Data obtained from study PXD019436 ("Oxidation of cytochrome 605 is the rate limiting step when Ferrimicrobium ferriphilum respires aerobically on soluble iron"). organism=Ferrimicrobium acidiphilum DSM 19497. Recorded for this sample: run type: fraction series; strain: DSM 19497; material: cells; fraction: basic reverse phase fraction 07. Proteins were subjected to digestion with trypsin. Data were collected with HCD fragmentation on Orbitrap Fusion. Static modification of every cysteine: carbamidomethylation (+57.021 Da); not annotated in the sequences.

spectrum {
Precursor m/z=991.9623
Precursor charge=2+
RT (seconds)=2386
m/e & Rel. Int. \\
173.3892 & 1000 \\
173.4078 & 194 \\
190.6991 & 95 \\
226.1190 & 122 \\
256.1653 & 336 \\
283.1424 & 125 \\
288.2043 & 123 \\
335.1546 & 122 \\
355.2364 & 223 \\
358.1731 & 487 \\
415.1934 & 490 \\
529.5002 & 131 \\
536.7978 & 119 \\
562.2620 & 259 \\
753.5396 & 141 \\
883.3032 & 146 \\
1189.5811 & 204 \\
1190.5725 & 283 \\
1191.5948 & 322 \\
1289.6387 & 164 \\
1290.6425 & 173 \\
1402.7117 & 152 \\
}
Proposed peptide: AALVLAQYEEDM[Oxidation]AFGPQN (90%)
Mods: oxidation on M12 | Formula: C87H131N21O30S | Calculated monoisotopic mass: 1981.9091 Da | Precursor error: +0.5 ppm | Matched intensity: 35% | Backbone bonds with an ion: 5 of 17 | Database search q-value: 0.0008 | Species: Ferrimicrobium acidiphilum
Marked peaks: 256.1653 -> b3 | 283.1424 -> int(GPQ) | 355.2364 -> b4 | 358.1731 -> y3 | 415.1934 -> y4 | 562.2620 -> y5